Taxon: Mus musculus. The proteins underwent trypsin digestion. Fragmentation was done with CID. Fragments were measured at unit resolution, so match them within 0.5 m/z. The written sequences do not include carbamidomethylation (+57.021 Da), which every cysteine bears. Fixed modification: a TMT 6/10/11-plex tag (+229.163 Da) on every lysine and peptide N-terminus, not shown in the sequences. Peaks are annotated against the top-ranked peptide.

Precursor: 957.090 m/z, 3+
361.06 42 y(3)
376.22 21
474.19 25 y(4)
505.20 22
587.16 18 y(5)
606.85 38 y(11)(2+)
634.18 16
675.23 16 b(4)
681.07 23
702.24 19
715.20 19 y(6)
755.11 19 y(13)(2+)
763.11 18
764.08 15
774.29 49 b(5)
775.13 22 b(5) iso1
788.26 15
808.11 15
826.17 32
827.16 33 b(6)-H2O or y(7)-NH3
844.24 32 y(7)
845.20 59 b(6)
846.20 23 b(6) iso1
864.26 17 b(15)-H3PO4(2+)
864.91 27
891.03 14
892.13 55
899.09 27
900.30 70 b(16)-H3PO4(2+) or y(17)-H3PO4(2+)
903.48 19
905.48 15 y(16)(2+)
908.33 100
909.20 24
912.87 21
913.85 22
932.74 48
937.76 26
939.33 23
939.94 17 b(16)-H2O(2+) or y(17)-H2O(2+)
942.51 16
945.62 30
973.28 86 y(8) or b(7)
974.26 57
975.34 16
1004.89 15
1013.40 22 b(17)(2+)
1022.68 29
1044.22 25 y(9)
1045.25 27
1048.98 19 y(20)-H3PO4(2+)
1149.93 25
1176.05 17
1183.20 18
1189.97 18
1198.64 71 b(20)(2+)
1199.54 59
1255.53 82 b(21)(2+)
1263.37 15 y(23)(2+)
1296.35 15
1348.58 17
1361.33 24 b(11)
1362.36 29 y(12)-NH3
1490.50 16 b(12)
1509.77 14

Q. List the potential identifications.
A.
1. DSDQVAQSDGEES[Phospho]PAAEEQLLGER (98%)

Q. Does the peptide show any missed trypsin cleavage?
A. None present.

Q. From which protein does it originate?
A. Protein transport protein Sec31A (Sec31a, Q3UPL0), residues 519 to 542.

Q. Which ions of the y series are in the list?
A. y3, y4, y5, y6, y7, y9, y11, y13, y16 and y23.